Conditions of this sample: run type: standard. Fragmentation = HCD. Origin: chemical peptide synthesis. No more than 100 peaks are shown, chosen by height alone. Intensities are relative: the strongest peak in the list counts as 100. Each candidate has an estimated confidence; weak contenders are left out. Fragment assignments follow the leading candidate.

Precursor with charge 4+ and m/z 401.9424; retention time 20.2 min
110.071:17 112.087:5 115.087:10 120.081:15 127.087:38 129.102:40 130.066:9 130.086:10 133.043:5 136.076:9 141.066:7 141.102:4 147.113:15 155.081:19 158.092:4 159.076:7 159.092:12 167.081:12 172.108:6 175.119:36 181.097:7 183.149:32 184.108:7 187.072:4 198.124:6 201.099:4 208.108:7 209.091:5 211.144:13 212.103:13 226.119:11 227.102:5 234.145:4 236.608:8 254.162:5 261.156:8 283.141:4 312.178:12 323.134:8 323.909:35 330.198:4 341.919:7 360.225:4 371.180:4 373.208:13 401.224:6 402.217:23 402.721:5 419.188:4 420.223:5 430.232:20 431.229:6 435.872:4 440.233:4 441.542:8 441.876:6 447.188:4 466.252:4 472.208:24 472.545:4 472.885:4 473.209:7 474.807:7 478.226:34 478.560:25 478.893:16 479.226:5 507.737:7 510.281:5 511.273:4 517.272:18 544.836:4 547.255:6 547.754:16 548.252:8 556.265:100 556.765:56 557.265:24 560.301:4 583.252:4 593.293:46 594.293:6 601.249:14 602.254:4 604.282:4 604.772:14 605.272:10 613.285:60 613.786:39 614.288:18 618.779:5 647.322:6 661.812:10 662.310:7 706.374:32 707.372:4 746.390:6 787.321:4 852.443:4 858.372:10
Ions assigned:
175.119,y1+ +R
312.178,y2+ +H
472.208,y3+ +C(cam)
236.608,y3++
601.249,y4+ +E
858.372,y6+ +AW
507.737,y7++ +R
556.265,y8++ +P
371.180,y8+++
613.285,y9++ +N
661.812,y10++ +P
441.542,y10+++
155.081,b2+ +GP
283.141,b3+ +Q
158.092,y1-NH3+
547.255,y8-H2O++
547.754,y8-NH3++
604.282,y9-H2O++
604.772,y9-NH3++
127.087,a2+
184.108,int PN-CO
198.124,int PQ-CO
212.103,int PN
226.119,int PQ
254.162,int PR
110.071,H immonium
112.087,R-NH3 immonium
133.043,C(cam) immonium
159.092,W immonium
441.876,y10+++ isotope
473.209,y3+ isotope
548.252,y8-NH3++ isotope
556.765,y8++ isotope
557.265,y8++ 2nd isotope
602.254,y4+ isotope
605.272,y9-NH3++ isotope
613.786,y9++ isotope
614.288,y9++ 2nd isotope
662.310,y10++ isotope
Assignment: GPQPNPRAWEC(cam)HR
Confidence in the match: 0.99
Runners-up: -
Formula: C68H101N25O19S
Backbone bonds with an ion: 10 of 12
Observed mass: 1603.740 Da